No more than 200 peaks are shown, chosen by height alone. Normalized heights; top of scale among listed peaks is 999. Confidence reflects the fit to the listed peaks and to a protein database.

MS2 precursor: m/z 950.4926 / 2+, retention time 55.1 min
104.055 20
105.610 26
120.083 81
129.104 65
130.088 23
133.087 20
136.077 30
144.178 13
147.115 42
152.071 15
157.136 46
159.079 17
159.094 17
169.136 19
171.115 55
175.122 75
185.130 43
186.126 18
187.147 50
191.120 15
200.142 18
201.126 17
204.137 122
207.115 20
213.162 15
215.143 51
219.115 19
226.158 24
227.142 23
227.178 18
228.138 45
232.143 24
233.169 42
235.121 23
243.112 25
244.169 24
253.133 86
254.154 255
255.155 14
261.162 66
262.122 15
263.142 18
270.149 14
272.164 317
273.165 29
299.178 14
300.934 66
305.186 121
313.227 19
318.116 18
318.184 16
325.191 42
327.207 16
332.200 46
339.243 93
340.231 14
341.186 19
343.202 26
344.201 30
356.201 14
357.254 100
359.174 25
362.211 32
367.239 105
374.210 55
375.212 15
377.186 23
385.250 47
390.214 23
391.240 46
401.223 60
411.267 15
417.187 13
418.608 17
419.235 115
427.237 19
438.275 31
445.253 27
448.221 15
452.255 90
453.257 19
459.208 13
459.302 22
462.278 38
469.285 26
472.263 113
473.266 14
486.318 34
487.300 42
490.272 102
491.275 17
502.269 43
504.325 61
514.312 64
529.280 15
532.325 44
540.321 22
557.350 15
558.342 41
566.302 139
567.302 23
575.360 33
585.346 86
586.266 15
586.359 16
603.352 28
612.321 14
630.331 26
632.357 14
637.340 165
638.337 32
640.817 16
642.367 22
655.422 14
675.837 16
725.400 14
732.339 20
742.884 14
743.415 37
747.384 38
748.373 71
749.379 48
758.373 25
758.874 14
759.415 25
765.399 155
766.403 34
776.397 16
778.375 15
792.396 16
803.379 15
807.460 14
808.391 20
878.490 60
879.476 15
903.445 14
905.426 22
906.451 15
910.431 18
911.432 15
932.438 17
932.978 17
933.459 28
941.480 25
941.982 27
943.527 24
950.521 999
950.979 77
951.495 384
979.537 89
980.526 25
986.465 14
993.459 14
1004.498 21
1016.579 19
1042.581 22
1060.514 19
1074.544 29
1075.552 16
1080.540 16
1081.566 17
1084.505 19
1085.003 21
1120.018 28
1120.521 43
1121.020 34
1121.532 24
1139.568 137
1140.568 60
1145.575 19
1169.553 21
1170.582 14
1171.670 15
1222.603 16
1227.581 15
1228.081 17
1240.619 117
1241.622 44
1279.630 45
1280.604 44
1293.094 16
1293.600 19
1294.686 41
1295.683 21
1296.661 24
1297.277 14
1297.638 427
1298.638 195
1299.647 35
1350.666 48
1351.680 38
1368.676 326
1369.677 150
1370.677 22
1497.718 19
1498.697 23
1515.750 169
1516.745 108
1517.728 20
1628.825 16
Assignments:
120.083 → imm(F)
129.104 → y1-H2O
130.088 → y1-NH3
147.115 → y1
159.079 → internal GT
171.115 → b2
186.126 → y2-H2O
187.147 → internal TL-CO
191.120 → internal FA-CO
204.137 → y2
215.143 → internal TL
219.115 → internal FA
233.169 → internal LF-CO
244.169 → a3
254.154 → b3-H2O
255.155 → b3-H2O M+1
261.162 → internal LF
262.122 → internal NF
272.164 → b3
273.165 → b3 M+1
305.186 → y3
325.191 → internal TIQ-H2O
332.200 → internal LFA
343.202 → internal TIQ
344.201 → internal TLF-H2O
357.254 → a4
362.211 → internal TLF
367.239 → b4-H2O
377.186 → internal FAGT
385.250 → b4
419.235 → internal GTLF
427.237 → internal IQAN
452.255 → y4
453.257 → y4 M+1
490.272 → y9++
504.325 → a5
514.312 → b5-H2O
532.325 → b5
566.302 → y5
567.302 → y5 M+1
585.346 → b6-H2O
637.340 → y6
638.337 → y6 M+1
642.367 → b7-H2O
675.837 → y13-H2O++
743.415 → b8-H2O
747.384 → y7-H2O
748.373 → y7-NH3
749.379 → y7-NH3 M+1
758.373 → y14++
758.874 → y14++ M+1
765.399 → y7
766.403 → y7 M+1
878.490 → y8
903.445 → b9-H2O
979.537 → y9
1004.498 → b10-H2O
1139.568 → y10
1140.568 → y10 M+1
1222.603 → y11-H2O
1240.619 → y11
1241.622 → y11 M+1
1279.630 → y12-H2O
1280.604 → y12-NH3
1297.638 → y12
1298.638 → y12 M+1
1299.647 → y12 M+2
1350.666 → y13-H2O
1351.680 → y13-H2O M+1
1368.676 → y13
1369.677 → y13 M+1
1370.677 → y13 M+2
1515.750 → y14
1516.745 → y14 M+1
1628.825 → y15
Leading candidate: IGTLFAGTC[Carbamidomethyl]TIQANFTGK (0.90)
Calculated monoisotopic mass: 1898.9560 Da | Bonds covered: 16 of 17 | From protein: N-acetyldiaminopimelate deacetylase (CKN69_12905, A0A7Z8CWR7) | Position in protein: 170-187 | Precursor neutral mass: 1898.971 Da | Order not fixed by the main ion series: I1-G2

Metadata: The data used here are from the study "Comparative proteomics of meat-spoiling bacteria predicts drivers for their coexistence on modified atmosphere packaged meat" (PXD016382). Sample conditions: material: bacterial cells; medium: meat simulation medium; time: exponential growth phase. Peptides were produced with trypsin as the protease. The instrument was Q Exactive HF-X, and the fragmentation method was HCD.